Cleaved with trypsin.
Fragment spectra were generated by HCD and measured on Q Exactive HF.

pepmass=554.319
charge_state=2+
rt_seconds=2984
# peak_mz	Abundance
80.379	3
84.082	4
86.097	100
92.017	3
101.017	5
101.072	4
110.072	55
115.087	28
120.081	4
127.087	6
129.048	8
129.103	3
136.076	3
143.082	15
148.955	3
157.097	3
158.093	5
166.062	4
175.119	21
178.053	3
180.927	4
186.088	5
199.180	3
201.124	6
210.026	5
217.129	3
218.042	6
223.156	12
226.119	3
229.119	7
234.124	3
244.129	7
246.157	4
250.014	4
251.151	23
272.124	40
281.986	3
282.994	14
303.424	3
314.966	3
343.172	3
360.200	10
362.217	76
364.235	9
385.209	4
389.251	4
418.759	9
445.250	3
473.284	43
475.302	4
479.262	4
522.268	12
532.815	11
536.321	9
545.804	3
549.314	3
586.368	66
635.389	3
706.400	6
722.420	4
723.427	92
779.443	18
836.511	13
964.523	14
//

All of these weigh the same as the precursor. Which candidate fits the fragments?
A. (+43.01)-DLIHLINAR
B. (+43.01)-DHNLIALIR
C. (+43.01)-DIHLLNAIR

A, which is (+43.01)-DLIHLINAR. Matched b and y ions stand at 13 for A, 2 for B and 8 for C.

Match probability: 85%
Assignments: imm(L/I) (86.097), imm(H) (110.072), y1-NH3 (158.093), y1 (175.119), int. NA (186.088), int. IH-CO (223.156), a2 (244.129), y2 (246.157), int. IH (251.151), b2 (272.124), y3-NH3 (343.172), y3 (360.200), y6++ (362.217), int. LIH (364.235), b3 (385.209), y7++ (418.759), y4 (473.284), y8++ (475.302), b4 (522.268), p-NH3++ (545.804), y5 (586.368), y6-NH3 (706.400), y6 (723.427), y7 (836.511)